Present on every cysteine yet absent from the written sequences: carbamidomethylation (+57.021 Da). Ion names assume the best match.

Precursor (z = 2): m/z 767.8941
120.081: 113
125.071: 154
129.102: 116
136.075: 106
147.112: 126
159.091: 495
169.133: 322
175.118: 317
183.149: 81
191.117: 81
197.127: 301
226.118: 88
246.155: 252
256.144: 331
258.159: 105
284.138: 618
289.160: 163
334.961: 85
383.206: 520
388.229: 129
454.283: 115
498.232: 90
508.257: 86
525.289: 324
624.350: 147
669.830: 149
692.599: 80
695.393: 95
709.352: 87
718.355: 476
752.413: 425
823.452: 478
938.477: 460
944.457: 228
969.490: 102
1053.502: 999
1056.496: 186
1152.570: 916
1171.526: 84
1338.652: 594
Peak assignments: 175.12 = y1 +R | 289.16 = y2 +N | 388.23 = y3 +V | 525.29 = y4 +H | 624.35 = y5 +V | 695.39 = y6 +A | 752.41 = y7 +G | 823.45 = y8 +A | 938.48 = y9 +D | 1053.50 = y10 +D | 1152.57 = y11 +V | 1338.65 = y12 +W | 669.83 = y12++ | 718.36 = y13++ +P | 197.13 = b2 +VP | 383.21 = b3 +W | 508.26 = y4-NH3 | 709.35 = y13-H2O++ | 169.13 = a2 | 256.14 = PW-CO internal | 284.14 = PW internal | 498.23 = PWVD internal | 159.09 = W immonium
Rank 1: VPWVDDAGAVHVNR
Probability correct: 99%
Monoisotopic mass: 1533.7688 Da
Backbone bonds with an ion: 13 of 13
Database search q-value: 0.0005
Neutral mass: 1533.774 Da
Residues the ladder does not order: none

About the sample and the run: The sample: organism: Homo sapiens; material: ancient dental calculus; protein fraction: insoluble (GuHCl). Peptides were produced with trypsin as the protease.